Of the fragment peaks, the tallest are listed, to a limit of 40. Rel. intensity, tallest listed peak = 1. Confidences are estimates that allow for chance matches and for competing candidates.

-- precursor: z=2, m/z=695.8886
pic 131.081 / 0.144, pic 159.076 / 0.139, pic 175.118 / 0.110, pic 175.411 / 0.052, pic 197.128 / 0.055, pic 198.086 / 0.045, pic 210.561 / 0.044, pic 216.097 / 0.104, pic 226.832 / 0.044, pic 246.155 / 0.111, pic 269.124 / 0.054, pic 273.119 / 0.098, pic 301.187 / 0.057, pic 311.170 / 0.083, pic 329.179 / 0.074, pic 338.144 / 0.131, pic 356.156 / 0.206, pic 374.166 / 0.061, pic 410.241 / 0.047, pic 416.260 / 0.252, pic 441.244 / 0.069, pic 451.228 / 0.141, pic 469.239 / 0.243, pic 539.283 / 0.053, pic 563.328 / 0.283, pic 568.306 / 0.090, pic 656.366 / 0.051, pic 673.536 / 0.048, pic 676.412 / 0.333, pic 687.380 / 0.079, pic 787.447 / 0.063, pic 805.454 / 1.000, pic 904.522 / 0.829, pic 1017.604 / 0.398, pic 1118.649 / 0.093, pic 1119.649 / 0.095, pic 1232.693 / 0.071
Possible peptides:
* SAGGTLVELFGLAR [confident, 99%]
Modified residues: none
Precursor mass error: +0.7 ppm
Source protein: DNA-directed RNA polymerase subunit alpha (rpoA, A0QSL8)
Protein positions: 210-223
Fragment matches:
| m/z | ion |
|---|---|
| 805.454 | y7 |
| 904.522 | y8 |
| 1017.604 | y9 |
| 676.412 | y6 |
| 563.328 | y5 |
| 416.260 | y4 |
| 469.239 | b6-H2O |
| 356.156 | b5-H2O |
| 131.081 | a2 |
| 159.076 | b2 |
| 246.155 | y2 |
| 175.118 | y1 |
| 216.097 | b3 |
| 273.119 | b4 |
| 1119.649 | y10 13C |
| 1118.649 | y10 |
| 568.306 | b7-H2O |
| 329.179 | internal GGTL |
| 1232.693 | y12 |
| 787.447 | y7-H2O |
| 374.166 | b5 |
| 198.086 | b3-H2O |

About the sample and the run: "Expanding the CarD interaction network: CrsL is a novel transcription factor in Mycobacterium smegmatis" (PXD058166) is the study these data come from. The material is from Mycolicibacterium smegmatis. Conditions of this sample: material: cells; genotype: CarD-FLAG; treatment: anhydrotetracycline induction; dose: 1 ng/mL anhydrotetracycline; time: exponential phase (6 h); medium: Middlebrook 7H9 with 0.2% glycerol and 0.05% Tween 80; extract: anti-FLAG immunoprecipitation eluate. Digestion of the proteins employed trypsin. Instrument used: Orbitrap Fusion Lumos. Fragmentation used: HCD.